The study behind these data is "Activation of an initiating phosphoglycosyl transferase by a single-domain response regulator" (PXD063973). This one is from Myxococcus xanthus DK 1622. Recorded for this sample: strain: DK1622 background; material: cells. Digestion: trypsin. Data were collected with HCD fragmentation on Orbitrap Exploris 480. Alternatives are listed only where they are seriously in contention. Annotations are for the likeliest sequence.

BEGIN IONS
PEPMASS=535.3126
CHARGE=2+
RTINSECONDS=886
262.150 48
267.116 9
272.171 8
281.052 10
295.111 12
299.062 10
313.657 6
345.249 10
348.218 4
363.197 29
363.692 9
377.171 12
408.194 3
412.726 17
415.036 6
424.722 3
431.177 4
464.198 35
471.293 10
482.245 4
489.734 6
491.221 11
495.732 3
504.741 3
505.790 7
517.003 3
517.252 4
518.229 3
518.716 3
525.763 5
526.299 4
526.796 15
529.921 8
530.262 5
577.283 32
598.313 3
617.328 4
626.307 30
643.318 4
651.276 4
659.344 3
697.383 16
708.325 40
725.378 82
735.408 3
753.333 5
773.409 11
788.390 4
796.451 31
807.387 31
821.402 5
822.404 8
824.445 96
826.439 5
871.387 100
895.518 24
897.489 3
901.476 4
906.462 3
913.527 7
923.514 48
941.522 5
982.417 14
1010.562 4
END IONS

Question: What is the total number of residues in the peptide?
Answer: Peptide length = 10 residues.

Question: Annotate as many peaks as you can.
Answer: {"345.25": "y3 +VVK", "913.53": "y9", "626.31": "b6", "313.66": "b6^2", "725.38": "b7 +V", "363.20": "b7^2", "824.45": "b8 +V", "412.73": "b8^2", "923.51": "b9 +V", "598.31": "a6", "697.38": "a7", "796.45": "a8", "895.52": "a9", "526.80": "parent-NH3^2"}

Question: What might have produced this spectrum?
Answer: RPSGPMVVVK
Assignment confidence: probable, 95%
Probably mixed in: AQYMISDDK (2+), giving y4 464.20, y5 577.28, y6 708.33, y7 871.39